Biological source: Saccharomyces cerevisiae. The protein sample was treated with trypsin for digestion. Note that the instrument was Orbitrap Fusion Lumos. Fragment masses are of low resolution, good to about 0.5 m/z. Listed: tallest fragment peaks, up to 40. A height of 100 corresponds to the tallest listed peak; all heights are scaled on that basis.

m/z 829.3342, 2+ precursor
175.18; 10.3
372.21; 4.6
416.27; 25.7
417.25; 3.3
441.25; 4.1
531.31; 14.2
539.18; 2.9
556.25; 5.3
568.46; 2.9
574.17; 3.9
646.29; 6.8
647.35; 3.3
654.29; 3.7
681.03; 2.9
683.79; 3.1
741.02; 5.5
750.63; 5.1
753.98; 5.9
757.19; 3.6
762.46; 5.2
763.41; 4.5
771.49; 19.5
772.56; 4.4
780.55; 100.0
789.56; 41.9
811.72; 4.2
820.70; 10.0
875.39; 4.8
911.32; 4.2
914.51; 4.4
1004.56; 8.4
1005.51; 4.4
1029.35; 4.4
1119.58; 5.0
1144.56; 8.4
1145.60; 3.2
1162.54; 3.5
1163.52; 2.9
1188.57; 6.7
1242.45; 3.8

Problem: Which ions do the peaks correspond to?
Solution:
ion	m/z
y1	175.18
y3	416.27
y4	531.31
y5	646.29
y7	875.39
y8	1004.56
y9	1119.58
b4	372.21
b5	539.18
b6	654.29
b11	1242.45
y10-H3PO4	1188.57
b5-H3PO4	441.25
b6-H3PO4	556.25
b9-H3PO4	914.51
b10-H3PO4	1029.35
b11-H3PO4	1144.56
p-H3PO4²⁺	780.55
y3 isotope	417.25
y5 isotope	647.35
y8 isotope	1005.51
b11-H3PO4 isotope	1145.60

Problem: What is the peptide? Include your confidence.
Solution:
1. GTGRS(+79.97)DENDDDLQR, 0.95

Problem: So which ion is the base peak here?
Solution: The peak at m/z 780.55 is assigned to p-H3PO4²⁺, which represents the whole peptide after loss of phosphoric acid.